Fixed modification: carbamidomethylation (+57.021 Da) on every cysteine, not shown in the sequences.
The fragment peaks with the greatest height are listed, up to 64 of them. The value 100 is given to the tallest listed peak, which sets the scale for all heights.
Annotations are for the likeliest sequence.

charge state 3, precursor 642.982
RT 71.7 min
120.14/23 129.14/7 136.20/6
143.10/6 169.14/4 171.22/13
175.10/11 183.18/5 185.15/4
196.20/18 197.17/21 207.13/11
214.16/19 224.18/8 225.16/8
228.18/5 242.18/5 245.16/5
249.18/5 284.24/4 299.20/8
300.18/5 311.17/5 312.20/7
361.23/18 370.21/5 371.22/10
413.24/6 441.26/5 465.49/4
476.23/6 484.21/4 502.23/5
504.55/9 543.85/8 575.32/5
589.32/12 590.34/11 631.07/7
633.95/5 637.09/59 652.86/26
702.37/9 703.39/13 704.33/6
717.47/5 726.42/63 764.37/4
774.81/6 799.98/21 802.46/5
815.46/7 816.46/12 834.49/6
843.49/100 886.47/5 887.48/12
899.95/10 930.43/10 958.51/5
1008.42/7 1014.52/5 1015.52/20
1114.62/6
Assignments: [(120.14, "immonium F"), (175.10, "y1"), (214.16, "a2"), (224.18, "b2-H2O"), (242.18, "b2"), (245.16, "y2-NH3"), (311.17, "b3-H2O"), (361.23, "y3"), (543.85, "y9++"), (575.32, "y5"), (637.09, "prec-H2O+++"), (652.86, "y10++"), (726.42, "y11++ or b11++"), (799.98, "y12++"), (843.49, "y13++"), (899.95, "y14++"), (930.43, "y8")]
Sequence: QLSFFW[+31.9898]RPEEVDVSR (prob. 85%)
Molecular formula: C87H127N23O27 | Calculated mass: 1925.9272 Da | Share of listed intensity explained: 53% | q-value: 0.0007 | Precursor neutral mass: 1925.924 Da

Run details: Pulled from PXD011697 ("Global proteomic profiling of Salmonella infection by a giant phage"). Sample organism: Salmonella phage SPN3US. Protease used: trypsin. Data acquired on Orbitrap Fusion Lumos. MS2 resolution: low (0.5 m/z tolerance).